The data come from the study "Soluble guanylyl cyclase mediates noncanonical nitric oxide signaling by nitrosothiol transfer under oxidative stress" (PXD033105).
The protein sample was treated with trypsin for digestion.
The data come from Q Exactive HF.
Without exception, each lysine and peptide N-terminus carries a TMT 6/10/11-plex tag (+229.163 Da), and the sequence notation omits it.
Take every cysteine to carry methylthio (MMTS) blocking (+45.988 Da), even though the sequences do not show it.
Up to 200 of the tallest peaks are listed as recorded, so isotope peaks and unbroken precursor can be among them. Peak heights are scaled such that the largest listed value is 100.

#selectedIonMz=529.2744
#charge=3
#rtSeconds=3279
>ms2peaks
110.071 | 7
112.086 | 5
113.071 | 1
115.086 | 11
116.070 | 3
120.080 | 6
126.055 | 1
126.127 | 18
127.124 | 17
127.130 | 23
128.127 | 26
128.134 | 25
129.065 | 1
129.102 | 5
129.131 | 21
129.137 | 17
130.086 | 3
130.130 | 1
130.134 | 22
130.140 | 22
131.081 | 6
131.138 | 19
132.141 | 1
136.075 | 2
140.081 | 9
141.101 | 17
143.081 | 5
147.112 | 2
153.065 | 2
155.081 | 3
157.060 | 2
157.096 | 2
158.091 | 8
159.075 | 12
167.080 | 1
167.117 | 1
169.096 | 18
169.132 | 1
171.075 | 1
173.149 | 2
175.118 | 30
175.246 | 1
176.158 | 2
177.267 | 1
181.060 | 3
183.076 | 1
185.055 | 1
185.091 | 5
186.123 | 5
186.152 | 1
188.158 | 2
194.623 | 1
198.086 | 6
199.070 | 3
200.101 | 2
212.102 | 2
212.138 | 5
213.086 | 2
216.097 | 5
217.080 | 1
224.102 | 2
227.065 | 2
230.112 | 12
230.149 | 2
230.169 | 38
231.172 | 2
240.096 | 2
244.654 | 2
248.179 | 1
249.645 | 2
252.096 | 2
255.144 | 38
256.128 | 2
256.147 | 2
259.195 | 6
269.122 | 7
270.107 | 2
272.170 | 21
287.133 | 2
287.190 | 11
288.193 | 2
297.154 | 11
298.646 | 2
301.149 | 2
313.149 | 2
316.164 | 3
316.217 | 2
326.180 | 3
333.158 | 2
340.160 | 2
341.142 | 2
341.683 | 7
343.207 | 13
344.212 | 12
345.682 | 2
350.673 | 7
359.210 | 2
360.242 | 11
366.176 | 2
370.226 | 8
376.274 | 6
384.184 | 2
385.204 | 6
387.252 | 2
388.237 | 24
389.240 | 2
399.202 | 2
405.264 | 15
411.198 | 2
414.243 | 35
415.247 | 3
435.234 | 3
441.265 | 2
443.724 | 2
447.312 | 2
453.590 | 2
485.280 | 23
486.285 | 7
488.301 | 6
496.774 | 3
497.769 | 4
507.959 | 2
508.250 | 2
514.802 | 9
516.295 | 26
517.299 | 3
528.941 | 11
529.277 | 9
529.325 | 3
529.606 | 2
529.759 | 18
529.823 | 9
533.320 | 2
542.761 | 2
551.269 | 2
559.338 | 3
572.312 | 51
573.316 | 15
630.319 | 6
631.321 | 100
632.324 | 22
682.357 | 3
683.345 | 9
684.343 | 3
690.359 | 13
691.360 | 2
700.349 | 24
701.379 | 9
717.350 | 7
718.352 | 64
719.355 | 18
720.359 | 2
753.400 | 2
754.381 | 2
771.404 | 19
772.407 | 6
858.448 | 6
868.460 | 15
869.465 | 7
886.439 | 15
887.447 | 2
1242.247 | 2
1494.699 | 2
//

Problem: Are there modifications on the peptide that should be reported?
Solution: No, none.

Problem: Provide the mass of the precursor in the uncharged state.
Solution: Result 1584.801 Da; calc: (m/z − 1.00728) × 3.

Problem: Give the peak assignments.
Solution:
175.118,y1
272.170,y2
343.207,y3
414.243,y4
485.280,y5
572.312,y6
771.404,y8
868.460,y9
287.190,b1
388.237,b2
516.295,b3
631.321,b4
718.352,b5
886.439,b7
158.091,y1-NH3
255.144,y2-NH3
326.180,y3-NH3
682.357,y7-H2O
683.345,y7-NH3
341.683,y7-H2O^2+
753.400,y8-H2O
754.381,y8-NH3
370.226,b2-H2O
700.349,b5-H2O
259.195,a1
360.242,a2
488.301,a3
690.359,a5
858.448,a7
115.086,internal AA-CO
131.081,internal SA-CO
141.101,internal PA-CO
143.081,internal AA
157.096,internal SP-CO
159.075,internal SA
167.080,internal SP-H2O
169.096,internal PA
185.091,internal SP
198.086,internal QS-H2O
200.101,internal AQ
212.102,internal TQ-H2O
216.097,internal QS
230.112,internal TQ
256.128,internal SPA
269.122,internal AQS-H2O
287.133,internal AQS
297.154,internal PAQ
301.149,internal SAAA
384.184,internal SPAQ
112.086,imm(R-NH3)
230.169,tag ion
126.127,reporter
127.124,reporter
127.130,reporter
128.127,reporter
128.134,reporter
129.131,reporter
129.137,reporter
130.130,reporter
130.134,reporter
130.140,reporter
131.138,reporter
132.141,reporter 13C
231.172,tag ion 13C
256.147,y2-NH3 13C
288.193,b1 13C
389.240,b2 13C
415.247,y4 13C
486.285,y5 13C
517.299,b3 13C
573.316,y6 13C
632.324,b4 13C
684.343,y7-NH3 13C
691.360,a5 13C
719.355,b5 13C
720.359,b5 13C2
772.407,y8 13C
869.465,y9 13C
887.447,b7 13C

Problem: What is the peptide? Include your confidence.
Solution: GTQDSPAQSAAAPR
Confidence: 99%
Other possibilities: n/a

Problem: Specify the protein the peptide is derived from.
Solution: Striated muscle-specific serine/threonine-protein kinase (Speg, Q63638, Rattus norvegicus), residues 2770 to 2783.

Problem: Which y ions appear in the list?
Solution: y1, y2, y3, y4, y5, y6, y8 and y9.

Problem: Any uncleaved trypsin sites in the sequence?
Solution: Missed sites: 0.